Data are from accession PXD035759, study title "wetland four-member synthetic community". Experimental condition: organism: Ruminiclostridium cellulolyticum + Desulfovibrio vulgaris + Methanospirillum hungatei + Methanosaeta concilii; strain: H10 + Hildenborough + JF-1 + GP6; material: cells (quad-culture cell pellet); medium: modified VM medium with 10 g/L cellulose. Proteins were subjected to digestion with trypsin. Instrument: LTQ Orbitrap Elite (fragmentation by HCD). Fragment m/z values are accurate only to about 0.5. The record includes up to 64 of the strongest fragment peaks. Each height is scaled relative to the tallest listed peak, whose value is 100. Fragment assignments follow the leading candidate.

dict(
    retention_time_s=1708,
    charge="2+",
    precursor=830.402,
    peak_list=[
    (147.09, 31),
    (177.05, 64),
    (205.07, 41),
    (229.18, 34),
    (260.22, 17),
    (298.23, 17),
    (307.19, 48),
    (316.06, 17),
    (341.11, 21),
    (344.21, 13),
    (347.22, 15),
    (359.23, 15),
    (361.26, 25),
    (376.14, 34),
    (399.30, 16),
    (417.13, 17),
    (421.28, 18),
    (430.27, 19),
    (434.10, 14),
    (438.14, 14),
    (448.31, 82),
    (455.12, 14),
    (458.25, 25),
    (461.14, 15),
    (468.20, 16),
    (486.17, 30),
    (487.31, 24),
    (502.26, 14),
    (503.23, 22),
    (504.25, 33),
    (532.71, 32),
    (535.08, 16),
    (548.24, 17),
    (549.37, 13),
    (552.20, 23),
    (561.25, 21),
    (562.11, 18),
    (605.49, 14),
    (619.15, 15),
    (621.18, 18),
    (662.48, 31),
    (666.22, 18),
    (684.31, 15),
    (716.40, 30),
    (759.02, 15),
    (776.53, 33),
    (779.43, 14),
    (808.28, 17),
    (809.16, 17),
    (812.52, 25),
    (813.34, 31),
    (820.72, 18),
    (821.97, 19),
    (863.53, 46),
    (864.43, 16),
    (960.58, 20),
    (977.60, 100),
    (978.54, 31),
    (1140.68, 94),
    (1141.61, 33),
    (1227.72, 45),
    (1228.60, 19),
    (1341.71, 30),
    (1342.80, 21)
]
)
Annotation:
147.09	y1 +K
260.22	y2 +L
361.26	y3 +T
448.31	y4 +S
662.48	y6 +TI
776.53	y7 +N
863.53	y8 +S
977.60	y9 +N
1140.68	y10 +Y
1227.72	y11 +S
1341.71	y12 +N
205.07	b2 +GF
344.21	y3-NH3
430.27	y4-H2O
960.58	y9-NH3
605.49	y11-H2O++
502.26	b5-H2O
503.23	b5-NH3
666.22	b6-NH3
779.43	b7-H2O
177.05	a2
864.43	y8 13C
978.54	y9 13C
1141.61	y10 13C
1228.60	y11 13C
1342.80	y12 13C
Putative IDs:
1) GFNNSYNSNTISTLK (prob. 99%)
PTMs: none; Chemical formula: C71H110N20O26; Explained intensity: 53%; Cleavages seen: 12 of 14; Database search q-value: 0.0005; Protein: Uncharacterized protein (Ccel_0183, B8I4L7); Protein positions: 138-152; Species: Ruminiclostridium cellulolyticum; Cleavage: one end was not made by the enzyme